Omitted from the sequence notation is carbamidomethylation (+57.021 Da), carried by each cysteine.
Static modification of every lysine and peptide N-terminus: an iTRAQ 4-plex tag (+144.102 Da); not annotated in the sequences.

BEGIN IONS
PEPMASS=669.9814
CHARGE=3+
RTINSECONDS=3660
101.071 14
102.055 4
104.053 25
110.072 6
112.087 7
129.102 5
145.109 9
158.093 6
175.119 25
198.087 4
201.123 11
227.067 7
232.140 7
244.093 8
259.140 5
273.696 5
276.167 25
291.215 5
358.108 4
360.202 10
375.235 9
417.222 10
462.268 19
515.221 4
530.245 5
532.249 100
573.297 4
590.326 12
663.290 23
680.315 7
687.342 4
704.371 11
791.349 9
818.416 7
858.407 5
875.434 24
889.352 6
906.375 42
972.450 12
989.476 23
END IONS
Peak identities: 532.249 [b4], 906.375 [b7], 104.053 [immonium M], 175.119 [y1], 276.167 [y2], 875.434 [y8], 989.476 [y9], 663.290 [b5], 462.268 [y4], 101.071 [immonium Q], 972.450 [y9-NH3], 590.326 [y5], 704.371 [y6], 201.123 [internal VT], 417.222 [b3], 360.202 [b2], 145.109 [intact tag], 791.349 [b6], 375.235 [y3], 244.093 [internal QD], 232.140 [b1], 818.416 [y7], 112.087 [immonium R-NH3], 889.352 [b7-NH3], 158.093 [y1-NH3], 259.140 [y2-NH3], 858.407 [y8-NH3], 573.297 [y5-NH3], 687.342 [y6-NH3], 515.221 [b4-NH3]
Sequence: SQGDMQDLNGNNQSVTR
Posterior probability: 99%
Modified residues: only the fixed ones
Formula: C75[13C]3H130N27[15N]O32S
Monoisotopic mass: 2006.9198 Da
Error: +1.3 ppm

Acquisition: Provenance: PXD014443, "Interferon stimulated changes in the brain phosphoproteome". The material is from Mus musculus. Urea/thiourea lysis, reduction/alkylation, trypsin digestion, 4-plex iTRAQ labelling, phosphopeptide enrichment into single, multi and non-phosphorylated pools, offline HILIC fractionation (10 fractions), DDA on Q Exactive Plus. Digestion was done with trypsin.